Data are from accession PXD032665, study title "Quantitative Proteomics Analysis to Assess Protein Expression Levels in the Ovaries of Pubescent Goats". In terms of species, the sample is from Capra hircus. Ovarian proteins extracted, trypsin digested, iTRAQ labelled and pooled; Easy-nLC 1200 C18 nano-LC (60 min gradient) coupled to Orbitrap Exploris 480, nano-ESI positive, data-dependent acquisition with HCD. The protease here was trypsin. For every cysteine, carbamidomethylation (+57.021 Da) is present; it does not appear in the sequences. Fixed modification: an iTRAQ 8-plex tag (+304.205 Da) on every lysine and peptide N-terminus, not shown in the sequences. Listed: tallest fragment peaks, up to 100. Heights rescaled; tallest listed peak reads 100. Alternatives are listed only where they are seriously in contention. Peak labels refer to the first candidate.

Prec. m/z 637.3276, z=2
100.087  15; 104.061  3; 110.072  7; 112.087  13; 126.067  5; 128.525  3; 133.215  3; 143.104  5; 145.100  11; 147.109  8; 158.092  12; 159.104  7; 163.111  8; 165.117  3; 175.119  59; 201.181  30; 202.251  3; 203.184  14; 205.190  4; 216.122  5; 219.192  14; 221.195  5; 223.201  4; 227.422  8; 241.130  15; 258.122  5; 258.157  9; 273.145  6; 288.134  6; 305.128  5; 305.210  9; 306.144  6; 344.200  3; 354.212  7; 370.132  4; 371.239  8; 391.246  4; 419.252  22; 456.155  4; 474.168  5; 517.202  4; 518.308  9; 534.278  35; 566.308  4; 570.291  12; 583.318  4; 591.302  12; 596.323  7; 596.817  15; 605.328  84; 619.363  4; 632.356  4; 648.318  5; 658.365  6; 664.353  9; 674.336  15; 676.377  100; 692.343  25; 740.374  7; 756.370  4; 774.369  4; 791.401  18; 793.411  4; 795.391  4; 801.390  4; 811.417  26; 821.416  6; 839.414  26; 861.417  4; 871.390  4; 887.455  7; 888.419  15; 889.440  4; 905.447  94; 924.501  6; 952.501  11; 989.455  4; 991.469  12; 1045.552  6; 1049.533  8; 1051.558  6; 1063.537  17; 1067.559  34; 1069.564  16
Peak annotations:
imm. R-NH3: 112.087
y1-NH3: 158.092
y1: 175.119
y2-CH4SO: 258.157
int. GTF-H2O: 288.134
y2-NH3: 305.128
tag ion: 305.210
int. GTF: 306.144
y3-CH4SO: 371.239
b1: 419.252
y4-CH4SO: 518.308
b2: 534.278
b3: 591.302
prec-CH4SO^2+: 605.328
a4: 664.353
b4-H2O: 674.336
y6-CH4SO: 676.377
b4: 692.343
y6: 740.374
y7-CH4SO: 791.401
a5: 811.417
b5-H2O: 821.416
b5: 839.414
a6: 924.501
b6: 952.501
Ranked matches: {"NDGTFLM[Oxidation]R": "99%"}
Mass error: -2.6 ppm
Matched intensity: 50%
Bond coverage: 7 of 7
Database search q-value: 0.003
Organism: Capra hircus
Precursor neutral mass: 1272.641 Da
Order not shown by the fragments: none